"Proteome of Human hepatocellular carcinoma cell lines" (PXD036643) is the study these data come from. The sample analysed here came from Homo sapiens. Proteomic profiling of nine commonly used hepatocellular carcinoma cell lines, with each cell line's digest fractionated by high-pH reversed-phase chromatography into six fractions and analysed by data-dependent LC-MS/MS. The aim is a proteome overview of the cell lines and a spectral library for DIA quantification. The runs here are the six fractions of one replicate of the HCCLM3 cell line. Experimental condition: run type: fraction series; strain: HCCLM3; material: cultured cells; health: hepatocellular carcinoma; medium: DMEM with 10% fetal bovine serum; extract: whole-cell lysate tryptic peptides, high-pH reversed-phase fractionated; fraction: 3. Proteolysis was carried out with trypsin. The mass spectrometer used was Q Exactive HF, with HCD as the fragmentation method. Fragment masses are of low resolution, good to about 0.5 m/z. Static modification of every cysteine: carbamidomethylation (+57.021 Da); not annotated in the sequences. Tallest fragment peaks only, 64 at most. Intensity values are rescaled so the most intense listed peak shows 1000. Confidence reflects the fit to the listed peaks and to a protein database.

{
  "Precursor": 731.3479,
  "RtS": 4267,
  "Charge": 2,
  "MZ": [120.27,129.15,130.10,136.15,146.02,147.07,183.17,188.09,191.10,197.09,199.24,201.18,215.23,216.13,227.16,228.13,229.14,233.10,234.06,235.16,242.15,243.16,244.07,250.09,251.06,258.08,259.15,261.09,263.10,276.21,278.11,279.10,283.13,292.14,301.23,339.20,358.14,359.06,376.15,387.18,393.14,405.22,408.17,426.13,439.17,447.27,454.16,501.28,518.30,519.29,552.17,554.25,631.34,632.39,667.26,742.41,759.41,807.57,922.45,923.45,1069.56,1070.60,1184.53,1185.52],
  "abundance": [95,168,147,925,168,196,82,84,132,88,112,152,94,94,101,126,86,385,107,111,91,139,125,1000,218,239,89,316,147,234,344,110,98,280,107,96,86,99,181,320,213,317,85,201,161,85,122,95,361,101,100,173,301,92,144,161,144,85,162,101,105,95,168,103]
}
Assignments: 147.07 [y1 +K] | 276.21 [y2 +E] | 405.22 [y3 +E] | 518.30 [y4 +L] | 631.34 [y5 +L] | 759.41 [y6 +Q] | 922.45 [y7 +Y] | 1069.56 [y8 +F] | 1184.53 [y9 +D] | 278.11 [b2 +NY] | 393.14 [b3 +D] | 129.15 [y1-H2O] | 387.18 [y3-H2O] | 501.28 [y4-NH3] | 742.41 [y6-NH3] | 261.09 [b2-NH3] | 376.15 [b3-NH3] | 250.09 [a2] | 136.15 [imm(Y)] | 519.29 [y4 iso1] | 632.39 [y5 iso1] | 923.45 [y7 iso1] | 1185.52 [y9 iso1]
Candidate: NYDFYQLLEEK
Certainty: 99%
Close rivals: none found
Molecular formula: C68H96N14O22
Intensity explained: 53%
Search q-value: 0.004
Protein: Nonsense-mediated mRNA decay factor SMG8 (SMG8, Q8ND04)
Location: 630-640
Cleavage: one end was not made by the enzyme
Order not shown by the fragments: N1-Y2